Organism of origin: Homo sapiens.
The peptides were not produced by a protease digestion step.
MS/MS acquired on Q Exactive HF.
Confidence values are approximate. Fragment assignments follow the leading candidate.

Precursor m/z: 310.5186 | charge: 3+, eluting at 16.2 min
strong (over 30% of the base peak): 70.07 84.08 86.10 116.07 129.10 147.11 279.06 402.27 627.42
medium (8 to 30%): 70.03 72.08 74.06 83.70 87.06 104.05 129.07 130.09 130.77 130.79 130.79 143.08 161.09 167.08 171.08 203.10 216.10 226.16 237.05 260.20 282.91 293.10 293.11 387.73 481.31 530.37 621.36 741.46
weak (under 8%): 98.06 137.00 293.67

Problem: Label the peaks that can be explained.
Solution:
- y6, 627.42
- y1-H2O, 129.10
- immonium K-NH3, 84.08
- immonium P, 70.07
- y1, 147.11
- immonium L/I, 86.10
- y4, 402.27
- y1-NH3, 130.09
- y1(2+), 74.06
- internal PKAAL, 481.31
- y7, 741.46
- a2, 161.09
- b2-H2O, 171.08
- y2, 260.20
- y5, 530.37
- immonium N, 87.06

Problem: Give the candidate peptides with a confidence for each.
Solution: STNPKAALK (high)